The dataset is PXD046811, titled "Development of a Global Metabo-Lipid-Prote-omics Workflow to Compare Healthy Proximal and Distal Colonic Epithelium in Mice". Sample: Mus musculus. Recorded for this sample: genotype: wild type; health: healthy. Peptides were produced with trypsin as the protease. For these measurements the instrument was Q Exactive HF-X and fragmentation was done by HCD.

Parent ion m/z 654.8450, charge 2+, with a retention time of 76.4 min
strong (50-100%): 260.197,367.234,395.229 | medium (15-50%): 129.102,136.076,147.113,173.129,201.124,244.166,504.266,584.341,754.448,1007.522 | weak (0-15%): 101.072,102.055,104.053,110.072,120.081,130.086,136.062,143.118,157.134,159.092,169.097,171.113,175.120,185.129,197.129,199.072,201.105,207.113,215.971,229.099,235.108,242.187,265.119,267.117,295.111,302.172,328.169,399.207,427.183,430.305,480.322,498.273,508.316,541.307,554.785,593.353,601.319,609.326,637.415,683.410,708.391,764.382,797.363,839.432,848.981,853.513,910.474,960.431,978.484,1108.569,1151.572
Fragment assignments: y1 147.113; y5 609.326; y6 708.391; y7 839.432; y8 910.474; y9 1007.522; y9 2+ 504.266; y10 1108.569; y10 2+ 554.785; b2 201.124; b3 302.172; y1-H2O 129.102; y1-NH3 130.086; a2 173.129; internal PAMV 399.207; E immonium 102.055; M immonium 104.053; Y immonium 136.076
Ranking:
1) TVTPAMVEGIYK - 0.98
Chemical formula: C59H97N13O18S | Share of listed intensity explained: 29% | Source protein: Calmodulin-regulated spectrin-associated protein 3 (Camsap3, Q80VC9) | Observed mass: 1307.675 Da | Order not fixed by the main ion series: T1-V2, E8-Y11
Probable second peptide in the scan: EVPMVAVPPVGSK, charge 2, m/z 655.37; its peaks: y6 584.341; y7 683.410; y8 754.448; y9 853.513